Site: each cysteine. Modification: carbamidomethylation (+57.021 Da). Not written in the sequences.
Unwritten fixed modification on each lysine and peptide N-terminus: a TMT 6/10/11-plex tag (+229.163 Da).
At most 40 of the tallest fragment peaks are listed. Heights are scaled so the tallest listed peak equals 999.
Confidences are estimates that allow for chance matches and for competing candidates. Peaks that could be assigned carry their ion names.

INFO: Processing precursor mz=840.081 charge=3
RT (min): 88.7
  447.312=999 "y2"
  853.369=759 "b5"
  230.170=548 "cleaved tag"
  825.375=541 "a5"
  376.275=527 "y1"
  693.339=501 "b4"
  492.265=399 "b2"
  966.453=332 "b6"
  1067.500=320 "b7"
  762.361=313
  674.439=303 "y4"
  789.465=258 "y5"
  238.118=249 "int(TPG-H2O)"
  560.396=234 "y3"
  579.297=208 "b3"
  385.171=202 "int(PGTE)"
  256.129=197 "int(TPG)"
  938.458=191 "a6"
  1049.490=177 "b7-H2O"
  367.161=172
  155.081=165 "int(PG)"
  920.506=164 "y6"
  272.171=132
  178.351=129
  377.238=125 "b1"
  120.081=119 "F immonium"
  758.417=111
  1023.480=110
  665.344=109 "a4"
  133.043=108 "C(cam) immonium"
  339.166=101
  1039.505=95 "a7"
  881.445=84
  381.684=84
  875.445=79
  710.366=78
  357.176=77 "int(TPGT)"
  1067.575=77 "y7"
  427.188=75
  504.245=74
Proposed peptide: FDSNCITPGTEFMDNLAK 0.99
Cleavages seen: 14 of 17
Precursor neutral mass: 2517.221 Da
Residues whose order the peaks leave open: P8-E11

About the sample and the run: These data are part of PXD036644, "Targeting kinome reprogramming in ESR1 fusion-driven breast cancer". Organisms in this study: Homo sapiens and Mus musculus. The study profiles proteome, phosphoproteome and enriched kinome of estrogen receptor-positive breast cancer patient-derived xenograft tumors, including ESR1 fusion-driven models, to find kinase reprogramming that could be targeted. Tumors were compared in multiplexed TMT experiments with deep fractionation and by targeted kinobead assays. Sample details: material: patient-derived xenograft tumor; clinical group: ER-positive breast cancer; fraction: 04. The proteins had been digested by trypsin. Fragmentation by HCD; spectra measured on LTQ Orbitrap.